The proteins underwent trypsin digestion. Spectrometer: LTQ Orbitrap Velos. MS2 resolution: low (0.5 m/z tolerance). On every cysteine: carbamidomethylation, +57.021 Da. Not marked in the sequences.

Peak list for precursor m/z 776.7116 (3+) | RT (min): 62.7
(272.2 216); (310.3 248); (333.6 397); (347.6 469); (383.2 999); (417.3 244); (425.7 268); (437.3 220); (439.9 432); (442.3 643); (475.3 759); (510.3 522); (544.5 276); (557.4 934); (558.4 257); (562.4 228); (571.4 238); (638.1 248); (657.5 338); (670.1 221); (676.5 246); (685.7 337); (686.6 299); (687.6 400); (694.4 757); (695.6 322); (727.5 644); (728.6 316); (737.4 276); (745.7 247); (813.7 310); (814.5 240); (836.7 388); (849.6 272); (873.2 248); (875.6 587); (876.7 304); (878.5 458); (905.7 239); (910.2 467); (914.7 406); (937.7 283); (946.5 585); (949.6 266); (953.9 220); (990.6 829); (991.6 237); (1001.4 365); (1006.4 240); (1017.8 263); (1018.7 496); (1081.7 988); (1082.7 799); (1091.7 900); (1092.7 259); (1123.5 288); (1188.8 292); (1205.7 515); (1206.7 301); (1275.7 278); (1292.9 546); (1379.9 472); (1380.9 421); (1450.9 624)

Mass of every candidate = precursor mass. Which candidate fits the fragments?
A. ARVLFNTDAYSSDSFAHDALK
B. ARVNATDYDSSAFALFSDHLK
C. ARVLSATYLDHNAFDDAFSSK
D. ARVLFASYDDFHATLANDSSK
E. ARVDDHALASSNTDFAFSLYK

E, which is ARVDDHALASSNTDFAFSLYK.

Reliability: very high, 99%
Peak assignments: 383.2 b7++ | 557.4 b5+ | 1091.7 y9+ or b20++ | 990.6 y8+ | 475.3 b9++ | 694.4 b6+ | 727.5 b14++ | 442.3 b4+ | 1450.9 y13+ | 875.6 y7+ | 1292.9 y11+ | 510.3 y4+ | 1205.7 y10+ | 1379.9 y12+ | 910.2 b17++ | 878.5 b8+ | 439.9 b8++ | 1380.9 y12+ iso1 | 836.7 b16++ | 657.5 y5+ | 876.7 y7+ iso1 | 1206.7 y10+ iso1 | 1123.5 b11+ | 1275.7 y11-NH3+ | 737.4 a7+ | 949.6 b9+ | 558.4 b5+ iso1 | 310.3 y2+ | 638.1 y11-H2O++ | 676.5 b6-H2O+ | 991.6 y8+ iso1 | 562.4 b11++ | 670.1 b13++ | 953.9 b18++